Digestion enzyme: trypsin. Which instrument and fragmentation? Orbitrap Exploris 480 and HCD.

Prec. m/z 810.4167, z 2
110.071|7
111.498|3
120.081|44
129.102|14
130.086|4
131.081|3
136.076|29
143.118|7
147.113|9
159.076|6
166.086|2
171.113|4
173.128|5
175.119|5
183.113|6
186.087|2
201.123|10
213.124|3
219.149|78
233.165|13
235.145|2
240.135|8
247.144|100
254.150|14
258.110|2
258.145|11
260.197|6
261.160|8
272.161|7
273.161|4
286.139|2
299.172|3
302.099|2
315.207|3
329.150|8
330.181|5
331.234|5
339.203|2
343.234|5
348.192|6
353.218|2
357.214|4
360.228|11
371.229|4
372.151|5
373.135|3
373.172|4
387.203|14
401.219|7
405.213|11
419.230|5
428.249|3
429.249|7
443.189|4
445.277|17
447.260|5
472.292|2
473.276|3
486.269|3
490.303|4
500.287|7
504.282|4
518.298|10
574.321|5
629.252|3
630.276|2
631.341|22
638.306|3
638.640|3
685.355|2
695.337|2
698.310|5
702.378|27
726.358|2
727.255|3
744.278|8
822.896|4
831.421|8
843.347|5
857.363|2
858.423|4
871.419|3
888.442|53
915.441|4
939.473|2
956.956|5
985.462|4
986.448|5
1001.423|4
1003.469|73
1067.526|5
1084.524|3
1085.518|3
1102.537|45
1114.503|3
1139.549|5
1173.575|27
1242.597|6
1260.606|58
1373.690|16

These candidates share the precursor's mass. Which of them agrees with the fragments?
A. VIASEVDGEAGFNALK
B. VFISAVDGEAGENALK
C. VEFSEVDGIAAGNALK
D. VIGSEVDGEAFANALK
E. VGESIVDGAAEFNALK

Answer: B
Matched b and y ions by option: 5 for A, 18 for B, 4 for C, 5 for D and 6 for E.

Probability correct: 99%
Explained peaks: y1+ at 147.113, y2+ at 260.197, y3+ at 331.234, y4+ at 445.277, y5+ at 574.321, y6+ at 631.341, y7+ at 702.378, y8+ at 831.421, y9+ at 888.442, y10+ at 1003.469, y11+ at 1102.537, y12+ at 1173.575, y13+ at 1260.606, y14+ at 1373.690, b2+ at 247.144, b3+ at 360.228, b4+ at 447.260, b5+ at 518.298, y1-H2O+ at 129.102, y1-NH3+ at 130.086, y4-NH3+ at 428.249, y7-NH3+ at 685.355, y9-NH3+ at 871.419, y10-H2O+ at 985.462, y10-NH3+ at 986.448, y11-H2O+ at 1084.524, y11-NH3+ at 1085.518, y13-H2O+ at 1242.597, b4-H2O+ at 429.249, b5-H2O+ at 500.287, a2+ at 219.149, a5+ at 490.303, internal SA-CO at 131.081, internal AV-CO at 143.118, internal SA at 159.076, internal AV at 171.113, internal IS-CO at 173.128, internal IS-H2O at 183.113, internal NA at 186.087, internal IS at 201.123, internal FI-CO at 233.165, internal SAV-H2O at 240.135, internal ISA-H2O at 254.150, internal GEA at 258.110, internal SAV at 258.145, internal FI at 261.160, internal ISA at 272.161, internal AVD at 286.139, internal NAL at 299.172, internal DGE at 302.099, internal FIS-H2O at 330.181, internal FIS at 348.192, internal ISAV at 371.229, internal AGEN at 372.151, internal DGEA at 373.135, internal SAVD at 373.172, internal FISA at 419.230, imm F at 120.081